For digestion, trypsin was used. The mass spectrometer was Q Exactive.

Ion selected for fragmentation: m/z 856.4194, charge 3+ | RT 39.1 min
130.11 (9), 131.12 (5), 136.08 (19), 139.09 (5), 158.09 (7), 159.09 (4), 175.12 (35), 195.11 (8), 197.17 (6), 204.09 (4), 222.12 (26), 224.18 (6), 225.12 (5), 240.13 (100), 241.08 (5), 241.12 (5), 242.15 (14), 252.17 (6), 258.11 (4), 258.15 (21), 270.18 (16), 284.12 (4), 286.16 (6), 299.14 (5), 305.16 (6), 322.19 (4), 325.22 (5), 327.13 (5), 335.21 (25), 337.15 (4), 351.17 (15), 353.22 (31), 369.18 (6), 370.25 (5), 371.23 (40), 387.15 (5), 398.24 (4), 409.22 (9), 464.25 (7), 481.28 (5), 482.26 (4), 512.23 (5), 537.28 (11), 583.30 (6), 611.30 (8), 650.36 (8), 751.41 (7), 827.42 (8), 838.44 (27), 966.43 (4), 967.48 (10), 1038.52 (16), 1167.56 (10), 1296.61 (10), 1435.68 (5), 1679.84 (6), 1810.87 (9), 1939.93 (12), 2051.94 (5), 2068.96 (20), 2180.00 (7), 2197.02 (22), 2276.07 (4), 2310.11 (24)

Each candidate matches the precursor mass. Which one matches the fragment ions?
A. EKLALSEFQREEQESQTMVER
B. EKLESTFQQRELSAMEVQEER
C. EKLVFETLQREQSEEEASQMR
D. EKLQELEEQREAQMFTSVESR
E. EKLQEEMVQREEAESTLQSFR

Candidate E: EKLQEEMVQREEAESTLQSFR.

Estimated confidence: very strong
Ion assignments:
m/z 158.09: y1-NH3
m/z 175.12: y1
m/z 240.13: b2-H2O
m/z 241.12: b2-NH3
m/z 242.15: int. LQ
m/z 258.11: int. QE
m/z 258.15: b2
m/z 305.16: y2-NH3
m/z 322.19: y2
m/z 353.22: b3-H2O
m/z 370.25: int. KLQ
m/z 371.23: b3
m/z 387.15: int. QEE
m/z 409.22: y3
m/z 481.28: b4-H2O
m/z 482.26: b4-NH3
m/z 537.28: y4
m/z 611.30: b5-NH3
m/z 650.36: y5
m/z 751.41: y6
m/z 838.44: y7
m/z 967.48: y8
m/z 1038.52: y9
m/z 1167.56: y10
m/z 1296.61: y11
m/z 1435.68: y12-NH3
m/z 1679.84: y14
m/z 1810.87: y15
m/z 1939.93: y16
m/z 2051.94: y17-NH3
m/z 2068.96: y17
m/z 2180.00: y18-NH3
m/z 2197.02: y18
m/z 2310.11: y19